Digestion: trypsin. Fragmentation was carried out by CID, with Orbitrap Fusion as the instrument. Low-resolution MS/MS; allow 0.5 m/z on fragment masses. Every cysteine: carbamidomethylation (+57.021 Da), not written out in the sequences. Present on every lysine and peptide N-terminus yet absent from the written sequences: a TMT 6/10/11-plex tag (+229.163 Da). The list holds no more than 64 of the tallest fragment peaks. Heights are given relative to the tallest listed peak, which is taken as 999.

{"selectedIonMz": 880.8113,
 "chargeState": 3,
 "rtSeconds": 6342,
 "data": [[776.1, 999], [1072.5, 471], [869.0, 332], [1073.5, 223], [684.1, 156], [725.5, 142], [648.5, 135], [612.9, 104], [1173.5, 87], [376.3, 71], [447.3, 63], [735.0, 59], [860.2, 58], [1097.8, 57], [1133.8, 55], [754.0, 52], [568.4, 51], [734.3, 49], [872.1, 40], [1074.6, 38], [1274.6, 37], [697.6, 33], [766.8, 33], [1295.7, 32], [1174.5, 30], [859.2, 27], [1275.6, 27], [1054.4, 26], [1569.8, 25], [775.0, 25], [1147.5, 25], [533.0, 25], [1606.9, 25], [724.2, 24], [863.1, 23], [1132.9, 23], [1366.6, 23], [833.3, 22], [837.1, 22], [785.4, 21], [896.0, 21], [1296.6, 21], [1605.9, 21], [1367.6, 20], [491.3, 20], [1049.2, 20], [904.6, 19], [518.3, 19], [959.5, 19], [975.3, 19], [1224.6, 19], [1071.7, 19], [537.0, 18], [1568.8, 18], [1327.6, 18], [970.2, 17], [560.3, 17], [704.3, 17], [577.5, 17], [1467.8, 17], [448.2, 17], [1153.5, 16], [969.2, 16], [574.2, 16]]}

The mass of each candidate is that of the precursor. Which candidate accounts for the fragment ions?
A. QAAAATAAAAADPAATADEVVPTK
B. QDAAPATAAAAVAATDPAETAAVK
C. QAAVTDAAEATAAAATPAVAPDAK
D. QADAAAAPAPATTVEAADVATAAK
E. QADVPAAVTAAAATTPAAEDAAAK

E, namely QADVPAAVTAAAATTPAAEDAAAK. Tally of matched b and y ions: 2 for A, 3 for B, 2 for C, 8 for D and 18 for E.

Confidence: 99%
Peak annotations: 376.3 [y1], 447.3 [y2], 448.2 [y2 M+1], 518.3 [y3], 612.9 [b11 2+], 648.5 [b12 2+], 684.1 [b13 2+], 725.5 [b14-H2O 2+], 734.3 [b14 2+], 776.1 [b15-H2O 2+], 869.0 [b17 2+], 1049.2 [y21 2+], 1072.5 [y9], 1073.5 [y9 M+1], 1173.5 [y10], 1174.5 [y10 M+1], 1274.6 [y11], 1275.6 [y11 M+1], 1295.7 [b12], 1296.6 [b12 M+1], 1366.6 [b13], 1367.6 [b13 M+1], 1467.8 [b14], 1568.8 [b15]